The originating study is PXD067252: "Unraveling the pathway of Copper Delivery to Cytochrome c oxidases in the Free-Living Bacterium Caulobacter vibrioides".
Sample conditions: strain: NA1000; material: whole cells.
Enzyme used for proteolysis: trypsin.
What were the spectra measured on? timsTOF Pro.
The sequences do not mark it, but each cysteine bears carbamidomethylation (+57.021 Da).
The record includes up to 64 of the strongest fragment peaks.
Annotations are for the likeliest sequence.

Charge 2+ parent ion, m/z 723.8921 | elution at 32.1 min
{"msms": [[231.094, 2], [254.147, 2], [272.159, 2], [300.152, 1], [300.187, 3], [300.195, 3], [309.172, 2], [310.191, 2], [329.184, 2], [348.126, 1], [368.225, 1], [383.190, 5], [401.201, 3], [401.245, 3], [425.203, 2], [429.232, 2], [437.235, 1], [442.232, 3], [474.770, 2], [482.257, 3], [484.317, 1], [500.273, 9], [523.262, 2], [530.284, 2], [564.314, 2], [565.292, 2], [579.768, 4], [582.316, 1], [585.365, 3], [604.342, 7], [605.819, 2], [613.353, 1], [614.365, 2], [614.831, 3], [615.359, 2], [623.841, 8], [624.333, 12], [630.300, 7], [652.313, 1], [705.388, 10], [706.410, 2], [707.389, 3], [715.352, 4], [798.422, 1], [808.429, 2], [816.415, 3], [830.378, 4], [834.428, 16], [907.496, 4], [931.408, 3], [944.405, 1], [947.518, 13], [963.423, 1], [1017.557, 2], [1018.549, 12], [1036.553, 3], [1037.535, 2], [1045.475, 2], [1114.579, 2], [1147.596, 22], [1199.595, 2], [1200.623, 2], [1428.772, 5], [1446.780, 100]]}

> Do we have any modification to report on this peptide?
No, there is none to report.

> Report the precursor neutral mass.
1445.770 Da, obtained as 2 × (m/z − 1.00728).

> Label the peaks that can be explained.
604.342: y5, 705.388: y6, 834.428: y7, 947.518: y8, 1018.549: y9, 1147.596: y10, 623.841: y11(2+), 300.195: b3, 429.232: b4, 500.273: b5, 613.353: b6, 816.415: y7-18, 565.292: y10-18(2+), 614.831: y11-18(2+), 482.257: b5-18, 585.365: a6, 1446.780: parent

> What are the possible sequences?
- SLVEALETSKVDR - 99%

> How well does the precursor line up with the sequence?
Referenced to the computed m/z of 723.8936, the error is -2.0 ppm.

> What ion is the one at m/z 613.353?
At m/z 613.353 the ion is b6, which denotes the first 6 residues (SLVEAL), charge 1+.

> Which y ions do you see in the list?
y5, y6, y7, y8, y9, y10 and y11.

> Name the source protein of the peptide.
Tetratricopeptide repeat family protein (CCNA_01479, A0A0H3C7F9), residues 584 to 596.